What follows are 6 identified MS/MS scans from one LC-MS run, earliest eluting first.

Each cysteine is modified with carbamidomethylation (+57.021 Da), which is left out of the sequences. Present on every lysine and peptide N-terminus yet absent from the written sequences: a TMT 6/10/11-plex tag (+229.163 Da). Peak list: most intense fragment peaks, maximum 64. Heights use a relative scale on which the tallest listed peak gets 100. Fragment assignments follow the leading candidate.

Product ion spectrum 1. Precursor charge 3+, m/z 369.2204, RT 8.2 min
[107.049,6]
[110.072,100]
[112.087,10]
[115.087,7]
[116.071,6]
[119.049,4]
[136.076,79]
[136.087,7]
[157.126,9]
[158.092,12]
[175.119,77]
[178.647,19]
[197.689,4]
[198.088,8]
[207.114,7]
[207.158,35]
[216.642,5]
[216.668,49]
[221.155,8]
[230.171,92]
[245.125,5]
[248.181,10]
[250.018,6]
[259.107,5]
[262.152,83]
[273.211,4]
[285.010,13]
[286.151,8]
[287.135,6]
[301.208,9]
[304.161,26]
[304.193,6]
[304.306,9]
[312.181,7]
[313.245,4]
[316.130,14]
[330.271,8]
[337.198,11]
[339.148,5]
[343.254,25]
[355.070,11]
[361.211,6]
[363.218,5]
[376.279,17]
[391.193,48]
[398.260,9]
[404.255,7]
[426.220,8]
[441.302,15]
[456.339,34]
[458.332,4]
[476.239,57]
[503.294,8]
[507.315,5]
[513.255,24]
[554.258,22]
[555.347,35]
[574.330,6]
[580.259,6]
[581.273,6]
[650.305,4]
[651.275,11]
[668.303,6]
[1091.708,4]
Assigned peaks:
* 175.119 = y1
* 312.181 = y2
* 426.220 = y3
* 513.255 = y4
* 343.254 = b1
* 456.339 = b2
* 158.092 = y1-17
* 363.218 = precursor-18^3
* 110.072 = imm H
* 112.087 = imm R-17
* 230.171 = whole tag
Candidate: LIHSNHR (prob. 0.99)
Intensity explained: 34%; Bond coverage: 6 of 6; Residues the ladder does not order: none

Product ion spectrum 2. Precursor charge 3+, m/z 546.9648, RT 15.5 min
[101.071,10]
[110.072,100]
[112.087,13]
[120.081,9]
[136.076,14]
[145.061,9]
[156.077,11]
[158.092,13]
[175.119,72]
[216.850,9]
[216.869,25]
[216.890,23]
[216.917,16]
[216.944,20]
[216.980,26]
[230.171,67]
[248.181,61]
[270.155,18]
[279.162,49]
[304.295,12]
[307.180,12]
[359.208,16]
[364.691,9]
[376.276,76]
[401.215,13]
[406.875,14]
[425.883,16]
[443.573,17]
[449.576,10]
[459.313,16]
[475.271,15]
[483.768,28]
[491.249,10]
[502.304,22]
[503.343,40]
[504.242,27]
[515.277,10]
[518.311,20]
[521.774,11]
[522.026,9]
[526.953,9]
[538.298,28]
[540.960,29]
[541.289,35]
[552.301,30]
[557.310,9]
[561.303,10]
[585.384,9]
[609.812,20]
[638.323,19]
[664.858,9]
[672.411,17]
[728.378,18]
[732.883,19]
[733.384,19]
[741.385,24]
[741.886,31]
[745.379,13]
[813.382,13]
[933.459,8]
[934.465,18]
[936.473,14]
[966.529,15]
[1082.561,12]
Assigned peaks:
* 175.119 = y1
* 401.215 = y3
* 557.310 = y4
* 279.162 = y4^2
* 359.208 = b1
* 585.384 = b3
* 672.411 = b4
* 1082.561 = b8
* 732.883 = b11^2
* 158.092 = y1-17
* 270.155 = y4-18^2
* 813.382 = y7-17
* 475.271 = b7-18^2
* 540.960 = precursor-18^3
* 541.289 = precursor-17^3
* 110.072 = imm H
* 112.087 = imm R-17
* 230.171 = whole tag
* 733.384 = b11^2 isotope
Candidate: ELLSHSADRPER (prob. 0.99)
Intensity explained: 38%; Bond coverage: 6 of 11; Residues the ladder does not order: H5-D8, P10-E11

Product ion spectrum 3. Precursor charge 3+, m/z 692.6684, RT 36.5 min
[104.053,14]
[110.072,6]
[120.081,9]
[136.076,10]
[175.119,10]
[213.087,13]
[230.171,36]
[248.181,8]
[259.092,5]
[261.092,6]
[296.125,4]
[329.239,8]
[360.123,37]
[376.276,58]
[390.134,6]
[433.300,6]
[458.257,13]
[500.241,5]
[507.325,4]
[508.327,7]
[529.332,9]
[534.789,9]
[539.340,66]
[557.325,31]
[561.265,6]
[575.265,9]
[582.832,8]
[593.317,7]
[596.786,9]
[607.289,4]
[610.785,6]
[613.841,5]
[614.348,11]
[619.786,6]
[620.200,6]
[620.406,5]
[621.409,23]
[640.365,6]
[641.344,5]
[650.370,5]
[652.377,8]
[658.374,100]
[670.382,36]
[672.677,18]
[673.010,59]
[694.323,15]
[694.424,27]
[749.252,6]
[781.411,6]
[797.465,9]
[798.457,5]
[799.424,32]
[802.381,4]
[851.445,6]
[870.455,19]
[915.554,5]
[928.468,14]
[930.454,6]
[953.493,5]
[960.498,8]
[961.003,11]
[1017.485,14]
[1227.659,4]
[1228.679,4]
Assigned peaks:
* 376.276 = y1
* 539.340 = y2
* 670.382 = y3
* 799.424 = y4
* 928.468 = y5
* 458.257 = b2
* 557.325 = b3
* 658.374 = b4
* 870.455 = b6
* 1017.485 = b7
* 781.411 = y4-18
* 640.365 = b4-18
* 641.344 = b4-17
* 953.493 = b7-64
* 529.332 = a3
* 213.087 = internal PD
* 259.092 = internal EE
* 261.092 = internal ME
* 360.123 = internal PDM(+15.99)
* 390.134 = internal MEE
* 749.252 = internal PDM(+15.99)MEE
* 104.053 = imm M
* 136.076 = imm Y
* 230.171 = whole tag
Candidate: NNVTPDM(+15.99)MEEMYK (prob. 0.95)
Intensity explained: 59%; Bond coverage: 10 of 12; Residues the ladder does not order: N1-N2, P5-D6

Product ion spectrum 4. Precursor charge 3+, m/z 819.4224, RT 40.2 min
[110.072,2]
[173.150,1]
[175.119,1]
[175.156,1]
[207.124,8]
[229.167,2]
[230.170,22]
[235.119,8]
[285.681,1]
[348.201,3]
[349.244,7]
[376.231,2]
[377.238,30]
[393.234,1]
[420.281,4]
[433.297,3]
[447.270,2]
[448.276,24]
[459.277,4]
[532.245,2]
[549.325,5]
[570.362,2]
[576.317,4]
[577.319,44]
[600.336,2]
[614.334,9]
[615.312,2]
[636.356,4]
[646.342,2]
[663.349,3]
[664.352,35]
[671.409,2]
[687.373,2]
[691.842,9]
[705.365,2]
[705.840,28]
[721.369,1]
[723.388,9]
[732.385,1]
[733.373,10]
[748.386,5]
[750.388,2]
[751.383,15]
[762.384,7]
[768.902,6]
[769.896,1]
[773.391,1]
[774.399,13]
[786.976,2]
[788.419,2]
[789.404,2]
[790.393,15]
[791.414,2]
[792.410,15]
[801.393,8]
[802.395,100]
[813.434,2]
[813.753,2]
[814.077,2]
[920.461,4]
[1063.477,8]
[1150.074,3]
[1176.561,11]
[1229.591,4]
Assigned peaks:
* 175.119 = y1
* 773.391 = y6
* 920.461 = y7
* 1229.591 = y10
* 393.234 = b1
* 614.334 = b6^2
* 768.902 = b9^2
* 230.170 = whole tag
Candidate: YCGPYKPPDFLEQNNR (prob. 0.90)
Intensity explained: 9%; Bond coverage: 5 of 15; Residues the ladder does not order: C2-K6, P7-D9, L11-N15

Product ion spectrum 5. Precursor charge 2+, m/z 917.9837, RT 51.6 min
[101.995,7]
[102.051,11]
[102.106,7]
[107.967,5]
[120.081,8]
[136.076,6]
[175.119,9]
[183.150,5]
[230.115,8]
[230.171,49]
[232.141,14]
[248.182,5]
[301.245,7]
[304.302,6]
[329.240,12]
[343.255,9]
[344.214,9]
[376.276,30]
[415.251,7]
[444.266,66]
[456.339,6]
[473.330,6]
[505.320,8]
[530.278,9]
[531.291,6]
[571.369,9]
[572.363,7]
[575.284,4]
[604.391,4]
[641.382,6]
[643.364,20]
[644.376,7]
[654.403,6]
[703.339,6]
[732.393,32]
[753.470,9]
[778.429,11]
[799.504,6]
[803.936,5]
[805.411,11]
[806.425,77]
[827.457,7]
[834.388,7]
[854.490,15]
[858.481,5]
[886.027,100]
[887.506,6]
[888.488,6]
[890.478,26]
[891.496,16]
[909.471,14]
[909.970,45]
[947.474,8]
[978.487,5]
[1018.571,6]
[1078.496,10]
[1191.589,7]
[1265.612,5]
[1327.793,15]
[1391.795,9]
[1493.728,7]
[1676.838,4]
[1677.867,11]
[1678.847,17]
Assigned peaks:
* 175.119 = y1
* 232.141 = y2
* 531.291 = y5
* 644.376 = y6
* 888.488 = y8
* 344.214 = b1
* 415.251 = b2
* 575.284 = b3
* 703.339 = b4
* 834.388 = b5
* 947.474 = b6
* 1078.496 = b7
* 1191.589 = b8
* 909.471 = precursor-17^2
* 230.171 = whole tag
Candidate: NACQMLMILGLEGR (prob. 0.90)
Intensity explained: 18%; Bond coverage: 11 of 13; Residues the ladder does not order: G10-E12
Likely also present: VDPLVSLMM(+15.99)VEK, charge 2, m/z 918.03; its peaks: y1 376.276, b2 444.266, y2 505.320, y3 604.391, b4 654.403, b5 753.470, y10 1391.795

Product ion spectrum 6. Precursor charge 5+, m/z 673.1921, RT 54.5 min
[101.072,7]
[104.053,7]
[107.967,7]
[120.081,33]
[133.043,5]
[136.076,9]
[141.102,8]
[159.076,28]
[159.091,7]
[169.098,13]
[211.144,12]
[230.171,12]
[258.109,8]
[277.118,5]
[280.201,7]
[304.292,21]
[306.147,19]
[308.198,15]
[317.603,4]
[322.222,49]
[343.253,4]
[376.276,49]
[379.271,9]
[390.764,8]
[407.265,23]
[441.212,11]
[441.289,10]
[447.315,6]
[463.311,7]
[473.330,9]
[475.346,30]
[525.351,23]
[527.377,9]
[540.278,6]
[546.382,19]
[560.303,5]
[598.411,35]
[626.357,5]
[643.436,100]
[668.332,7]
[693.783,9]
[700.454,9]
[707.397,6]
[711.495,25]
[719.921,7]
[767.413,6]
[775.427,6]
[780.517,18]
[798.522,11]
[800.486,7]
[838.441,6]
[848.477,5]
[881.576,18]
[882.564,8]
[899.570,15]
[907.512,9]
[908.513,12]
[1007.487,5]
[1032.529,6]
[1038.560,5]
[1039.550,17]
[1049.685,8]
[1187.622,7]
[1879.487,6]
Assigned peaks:
* 376.276 = y1
* 475.346 = y2
* 546.382 = y3
* 643.436 = y4
* 322.222 = y4^2
* 1049.685 = y8
* 525.351 = y8^2
* 343.253 = b1
* 527.377 = b3
* 598.411 = b4
* 711.495 = b5
* 798.522 = b6
* 899.570 = b7
* 780.517 = b6-18
* 881.576 = b7-18
* 141.102 = internal PA-28
* 159.076 = internal AS
* 169.098 = internal PA
* 211.144 = internal LP
* 258.109 = internal QE
* 308.198 = internal LPP
* 407.265 = internal PPLV
* 441.212 = internal PSQQ
* 540.278 = internal PSQQV
* 668.332 = internal PSQQVQ
* 101.072 = imm Q
* 133.043 = imm C(cam)
* 230.171 = whole tag
Candidate: LIAALSTPSQQVQESVASCLPPLVPAVK (prob. 0.90)
Intensity explained: 65%; Bond coverage: 11 of 27; Residues the ladder does not order: I2-A3, P8-L20, P21-V24

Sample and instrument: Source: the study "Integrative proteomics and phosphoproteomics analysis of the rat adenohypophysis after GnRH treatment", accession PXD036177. Sample organism: Rattus norvegicus. The sample: material: adenohypophysis; multiplexed conditions: negative control and GnRH (gonadorelin) treated. Digestion of the proteins employed trypsin. Acquired on Q Exactive HF with HCD.